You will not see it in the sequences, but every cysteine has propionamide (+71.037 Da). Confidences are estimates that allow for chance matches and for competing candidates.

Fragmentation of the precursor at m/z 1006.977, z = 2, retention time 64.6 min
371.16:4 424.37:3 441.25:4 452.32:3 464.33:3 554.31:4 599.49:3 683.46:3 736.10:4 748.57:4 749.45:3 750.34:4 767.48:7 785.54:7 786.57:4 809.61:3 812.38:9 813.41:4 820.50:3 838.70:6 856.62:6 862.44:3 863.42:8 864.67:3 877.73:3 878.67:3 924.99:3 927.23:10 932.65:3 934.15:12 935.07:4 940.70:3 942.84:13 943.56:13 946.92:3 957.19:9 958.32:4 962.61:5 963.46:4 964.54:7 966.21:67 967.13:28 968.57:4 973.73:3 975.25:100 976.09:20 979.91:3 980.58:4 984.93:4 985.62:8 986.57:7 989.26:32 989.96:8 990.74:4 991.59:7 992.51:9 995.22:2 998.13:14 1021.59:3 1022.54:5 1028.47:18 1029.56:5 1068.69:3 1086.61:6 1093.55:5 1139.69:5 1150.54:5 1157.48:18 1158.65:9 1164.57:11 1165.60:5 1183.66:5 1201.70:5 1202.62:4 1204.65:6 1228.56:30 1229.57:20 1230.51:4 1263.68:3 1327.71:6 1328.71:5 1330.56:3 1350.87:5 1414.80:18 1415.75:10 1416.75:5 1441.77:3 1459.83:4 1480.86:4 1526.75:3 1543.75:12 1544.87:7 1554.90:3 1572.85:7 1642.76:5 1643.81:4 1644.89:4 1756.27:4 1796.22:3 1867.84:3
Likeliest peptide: EKLVESVAETDEELM(ox)M(ox)K (confidence 99%)
Modifications: oxidation on M15 and oxidation on M16
Monoisotopic mass: 2011.9330 Da
Intensity explained: 37%
Species: Clostridioides difficile
Measured neutral mass: 2011.939 Da
Order taken from the database: K2-L3, M15-K17
Fragment ions: y3 at 441.25 | y4 at 554.31 | y5 at 683.46 | y6 at 812.38 | y7 at 927.23 | y8 at 1028.47 | y9 at 1157.48 | y10 at 1228.56 | y11 at 1327.71 | y12 at 1414.80 | y13 at 1543.75 | y14 at 1642.76 | y16(2+) at 942.84 | b5 at 599.49 | b7 at 785.54 | b8 at 856.62 | b9 at 985.62 | b10 at 1086.61 | b11 at 1201.70 | b13 at 1459.83 | b14 at 1572.85 | y13-17 at 1526.75 | b4-18 at 452.32 | b7-18 at 767.48 | b9-17 at 968.57 | b10-18 at 1068.69 | b11-18 at 1183.66 | b13-18 at 1441.77 | precursor-18(2+) at 998.13 | b7 M+1 at 786.57 | y6 M+1 at 813.41 | y8 M+1 at 1029.56 | y9 M+1 at 1158.65 | b11 M+1 at 1202.62 | y10 M+1 at 1229.57 | y11 M+1 at 1328.71 | y12 M+1 at 1415.75 | y14 M+1 at 1643.81

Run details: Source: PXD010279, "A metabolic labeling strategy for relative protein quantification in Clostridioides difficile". The sample was taken from Clostridioides difficile 630. Recorded for this sample: strain: 630Δerm; material: cells; extract: cytosolic protein fraction; medium: brain heart infusion (BHI) complex medium; time: late exponential phase; internal standard: 15N-labelled cells grown on 15N-CDCM. Peptides were produced with trypsin as the protease. MS2 spectra: CID, acquired on LTQ Orbitrap Velos. Fragment m/z values are accurate only to about 0.5.